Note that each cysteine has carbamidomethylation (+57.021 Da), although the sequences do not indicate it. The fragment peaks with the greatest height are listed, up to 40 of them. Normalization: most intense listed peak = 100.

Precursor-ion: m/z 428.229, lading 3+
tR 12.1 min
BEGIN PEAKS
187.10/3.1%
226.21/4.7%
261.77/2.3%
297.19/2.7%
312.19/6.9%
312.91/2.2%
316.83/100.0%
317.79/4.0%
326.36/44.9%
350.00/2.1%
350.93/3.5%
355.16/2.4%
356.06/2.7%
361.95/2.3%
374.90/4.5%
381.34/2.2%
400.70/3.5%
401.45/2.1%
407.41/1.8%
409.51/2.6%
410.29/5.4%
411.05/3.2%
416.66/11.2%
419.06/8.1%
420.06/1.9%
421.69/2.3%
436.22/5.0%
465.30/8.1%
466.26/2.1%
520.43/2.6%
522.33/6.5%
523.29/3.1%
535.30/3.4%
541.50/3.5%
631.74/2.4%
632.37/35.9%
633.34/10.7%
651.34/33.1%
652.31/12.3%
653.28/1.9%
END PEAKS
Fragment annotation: b6^2 (316.83), y5^2 (326.36), b7^2 (381.34), y4 (522.33), b6 (632.37), b6 isotope (633.34), y5 (651.34), y5 isotope (652.31)
Best hit: KESSVTEFISR, 0.70; else anything else, 0.30

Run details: Conditions of this sample: run type: standard; material: synthetic tryptic peptide pool. Setup: Orbitrap Fusion ETD, CID. The fragment scans are low resolution (about ±0.5 m/z). The sample consists of synthetic peptides.